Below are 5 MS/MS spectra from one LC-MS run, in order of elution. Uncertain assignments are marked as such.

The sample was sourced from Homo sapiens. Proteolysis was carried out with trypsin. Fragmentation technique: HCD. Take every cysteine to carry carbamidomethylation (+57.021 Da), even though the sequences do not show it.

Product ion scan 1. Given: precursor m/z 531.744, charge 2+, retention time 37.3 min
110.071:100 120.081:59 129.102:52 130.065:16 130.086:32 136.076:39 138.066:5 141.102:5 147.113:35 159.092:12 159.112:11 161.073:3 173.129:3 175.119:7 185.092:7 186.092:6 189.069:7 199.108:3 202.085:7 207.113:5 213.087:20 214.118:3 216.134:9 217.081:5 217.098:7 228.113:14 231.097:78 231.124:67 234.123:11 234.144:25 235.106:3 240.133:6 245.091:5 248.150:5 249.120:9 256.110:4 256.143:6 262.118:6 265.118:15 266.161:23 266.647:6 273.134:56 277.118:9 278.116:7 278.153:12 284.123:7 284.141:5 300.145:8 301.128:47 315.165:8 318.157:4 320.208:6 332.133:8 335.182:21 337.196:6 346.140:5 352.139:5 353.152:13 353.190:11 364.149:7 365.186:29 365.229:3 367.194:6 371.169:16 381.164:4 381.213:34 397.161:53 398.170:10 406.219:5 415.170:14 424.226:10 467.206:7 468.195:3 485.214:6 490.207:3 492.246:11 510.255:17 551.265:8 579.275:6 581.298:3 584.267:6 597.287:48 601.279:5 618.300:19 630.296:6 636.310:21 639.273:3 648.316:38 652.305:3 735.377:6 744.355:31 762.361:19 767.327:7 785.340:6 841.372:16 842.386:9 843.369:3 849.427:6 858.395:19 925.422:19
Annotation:
  147.113 y1
  278.153 y2
  365.186 y3
  551.265 y4
  648.316 y5
  762.361 y6
  925.422 y7
  301.128 b2
  415.170 b3
  785.340 b6
  129.102 y1-H2O
  130.086 y1-NH3
  630.296 y5-H2O
  744.355 y6-H2O
  397.161 b3-H2O
  767.327 b6-H2O
  273.134 a2
  371.169 internal PWS
  485.214 internal NPWS
  110.071 Imm-H
  136.076 Imm-Y
  159.092 Imm-W
Sequence: HYNPWSMK
Confidence in the match: 99%
Molecular formula: C49H67N13O12S
Bonds covered: 7 of 7
Protein's organism: Homo sapiens
Order taken from the database: none

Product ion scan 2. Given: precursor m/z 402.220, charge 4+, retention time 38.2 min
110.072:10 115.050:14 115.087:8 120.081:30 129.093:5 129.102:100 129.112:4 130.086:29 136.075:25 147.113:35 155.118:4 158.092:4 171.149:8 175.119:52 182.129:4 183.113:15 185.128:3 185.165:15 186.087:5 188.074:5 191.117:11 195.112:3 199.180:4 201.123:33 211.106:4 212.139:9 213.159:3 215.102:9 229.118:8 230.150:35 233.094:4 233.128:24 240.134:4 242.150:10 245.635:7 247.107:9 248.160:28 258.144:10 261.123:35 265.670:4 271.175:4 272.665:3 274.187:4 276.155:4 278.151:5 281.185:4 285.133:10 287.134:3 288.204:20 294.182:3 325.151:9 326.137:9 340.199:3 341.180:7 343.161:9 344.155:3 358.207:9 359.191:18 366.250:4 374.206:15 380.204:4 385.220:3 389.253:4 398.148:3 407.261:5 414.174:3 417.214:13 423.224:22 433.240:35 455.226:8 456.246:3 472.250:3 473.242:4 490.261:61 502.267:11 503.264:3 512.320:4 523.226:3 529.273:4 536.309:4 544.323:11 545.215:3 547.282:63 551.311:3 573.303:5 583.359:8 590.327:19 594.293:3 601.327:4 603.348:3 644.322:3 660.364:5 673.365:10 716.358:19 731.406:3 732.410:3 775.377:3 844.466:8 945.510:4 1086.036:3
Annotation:
  147.113 y1
  248.160 y2
  433.240 y4
  547.282 y6
  660.364 y7
  230.150 b2
  490.261 b4
  245.635 b4²⁺
  603.348 b5
  731.406 b6
  945.510 b8
  129.102 y1-H2O
  130.086 y1-NH3
  358.207 y3-H2O
  359.191 y3-NH3
  529.273 y6-H2O
  212.139 b2-H2O
  472.250 b4-H2O
  473.242 b4-NH3
  287.134 internal GQT
  343.161 internal QVD
  344.155 internal GGQT
  374.206 internal PYI
  456.246 internal IQVD
  502.267 internal PYIQ
  716.358 internal PYIQVD
  136.075 Imm-Y
  732.410 b6 iso1
Sequence: TKPYIQVDIGGGQTK selected as M+1
Confidence in the match: 90%
Molecular formula: C71H117N19O23
Bonds covered: 9 of 14
Protein's organism: Homo sapiens
Order taken from the database: T1-K2, P3-Y4, V7-D8, G12-Q13

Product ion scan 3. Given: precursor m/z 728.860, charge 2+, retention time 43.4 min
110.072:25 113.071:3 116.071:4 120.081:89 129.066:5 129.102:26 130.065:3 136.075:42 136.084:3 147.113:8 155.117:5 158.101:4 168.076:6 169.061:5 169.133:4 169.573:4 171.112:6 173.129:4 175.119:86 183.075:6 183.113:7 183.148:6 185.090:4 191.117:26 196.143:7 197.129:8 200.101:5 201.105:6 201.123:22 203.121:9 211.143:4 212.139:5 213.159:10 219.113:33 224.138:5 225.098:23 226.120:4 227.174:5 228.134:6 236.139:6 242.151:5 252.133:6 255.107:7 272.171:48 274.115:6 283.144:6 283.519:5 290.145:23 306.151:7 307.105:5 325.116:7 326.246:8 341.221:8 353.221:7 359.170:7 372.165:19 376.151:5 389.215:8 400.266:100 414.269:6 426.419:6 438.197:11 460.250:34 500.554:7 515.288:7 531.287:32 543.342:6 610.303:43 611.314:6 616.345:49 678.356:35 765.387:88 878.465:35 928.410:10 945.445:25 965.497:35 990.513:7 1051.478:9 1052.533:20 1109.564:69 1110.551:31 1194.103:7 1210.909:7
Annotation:
  175.119 y1
  290.145 y2
  389.215 y3
  460.250 y4
  531.287 y5
  678.356 y6
  765.387 y7
  878.465 y8
  965.497 y9
  1052.533 y10
  1109.564 y11
  219.113 b2
  610.303 y12-H2O²⁺
  201.105 b2-H2O
  191.117 a2
  171.112 internal AV
  173.129 internal SL-CO
  183.113 internal SL-H2O
  200.101 internal AQ
  201.123 internal SL
  242.151 internal AAV
  120.081 Imm-F
Sequence: FAQGSSLSFAAVDR selected as M+1
Confidence in the match: 55%
Runners-up: FAQ(deam)GSSLSFAAVDR [35%]
The 1 Da shift has two readings: isotope or deamidation.
Protein's organism: Homo sapiens

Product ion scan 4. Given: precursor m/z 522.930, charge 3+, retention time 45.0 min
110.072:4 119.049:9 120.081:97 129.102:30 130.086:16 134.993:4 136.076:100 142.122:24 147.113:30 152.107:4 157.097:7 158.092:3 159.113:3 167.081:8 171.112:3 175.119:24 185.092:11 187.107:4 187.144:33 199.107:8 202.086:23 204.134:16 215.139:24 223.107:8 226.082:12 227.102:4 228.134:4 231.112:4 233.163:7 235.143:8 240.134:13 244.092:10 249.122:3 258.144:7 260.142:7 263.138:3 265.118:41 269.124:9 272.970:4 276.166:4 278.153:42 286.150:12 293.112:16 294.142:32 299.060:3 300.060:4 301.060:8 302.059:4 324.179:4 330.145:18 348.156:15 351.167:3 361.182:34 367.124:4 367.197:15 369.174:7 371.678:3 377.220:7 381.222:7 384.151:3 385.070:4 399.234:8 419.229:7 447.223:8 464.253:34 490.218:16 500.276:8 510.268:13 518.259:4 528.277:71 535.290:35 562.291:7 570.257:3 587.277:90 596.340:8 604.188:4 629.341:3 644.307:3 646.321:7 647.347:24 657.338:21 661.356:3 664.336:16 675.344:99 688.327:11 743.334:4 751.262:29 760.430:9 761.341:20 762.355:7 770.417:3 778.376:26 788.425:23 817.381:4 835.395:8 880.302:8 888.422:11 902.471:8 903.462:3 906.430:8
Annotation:
  147.113 y1
  278.153 y2
  377.220 y3
  464.253 y4
  535.290 y5
  664.336 y6
  778.376 y7
  286.150 b2
  399.234 b3
  528.277 b4
  675.344 b5
  788.425 b6
  902.471 b7
  129.102 y1-H2O
  130.086 y1-NH3
  260.142 y2-H2O
  447.223 y4-NH3
  518.259 y5-NH3
  646.321 y6-H2O
  761.341 y7-NH3
  269.124 b2-NH3
  381.222 b3-H2O
  510.268 b4-H2O
  657.338 b5-H2O
  770.417 b6-H2O
  647.347 a5
  760.430 a6
  240.134 internal ASV-H2O
  258.144 internal ASV
  120.081 Imm-F
Sequence: ERIEFLNEASVMK selected as M+1
Confidence in the match: 80%
Runners-up: ERIEFLN(deam)EASVMK [10%]
The 1 Da shift has two readings: isotope or deamidation.

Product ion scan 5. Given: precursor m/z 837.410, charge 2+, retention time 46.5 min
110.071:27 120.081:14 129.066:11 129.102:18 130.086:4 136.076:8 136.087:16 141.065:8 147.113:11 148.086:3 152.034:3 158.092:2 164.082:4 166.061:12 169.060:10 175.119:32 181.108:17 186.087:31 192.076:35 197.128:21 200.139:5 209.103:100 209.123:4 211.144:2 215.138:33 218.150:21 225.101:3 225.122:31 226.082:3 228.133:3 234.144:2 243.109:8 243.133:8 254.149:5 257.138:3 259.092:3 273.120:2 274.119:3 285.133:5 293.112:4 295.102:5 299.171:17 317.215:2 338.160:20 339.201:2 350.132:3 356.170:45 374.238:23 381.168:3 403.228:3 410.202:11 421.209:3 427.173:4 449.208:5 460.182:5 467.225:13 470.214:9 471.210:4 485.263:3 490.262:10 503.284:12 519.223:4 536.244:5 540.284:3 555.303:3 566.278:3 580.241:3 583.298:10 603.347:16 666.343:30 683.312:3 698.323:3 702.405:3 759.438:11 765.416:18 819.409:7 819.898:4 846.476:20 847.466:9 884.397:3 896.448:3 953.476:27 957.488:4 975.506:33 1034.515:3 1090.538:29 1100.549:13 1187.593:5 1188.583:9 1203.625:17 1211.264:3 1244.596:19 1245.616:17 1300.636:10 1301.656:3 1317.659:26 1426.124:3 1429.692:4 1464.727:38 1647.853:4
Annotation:
  175.119 y1
  403.228 y3
  490.262 y4
  603.347 y5
  702.405 y6
  759.438 y7
  846.476 y8
  975.506 y9
  1090.538 y10
  1203.625 y11
  1317.659 y12
  1464.727 y13
  209.103 b2
  356.170 b3
  470.214 b4
  583.298 b5
  698.323 b6
  158.092 y1-NH3
  273.120 y2-NH3
  957.488 y9-H2O
  1300.636 y12-NH3
  338.160 b3-H2O
  566.278 b5-NH3
  181.108 a2
  555.303 a5
  200.139 internal NL-CO
  228.133 internal NL
  257.138 internal HF-CO
  285.133 internal HF
  110.071 Imm-H
  120.081 Imm-F
Sequence: AHFNLDESGVLSLDR selected as M+1
Confidence in the match: 90%
Molecular formula: C72H113N21O25
Bonds covered: 12 of 14
Protein's organism: Homo sapiens
Order taken from the database: A1-H2, L13-D14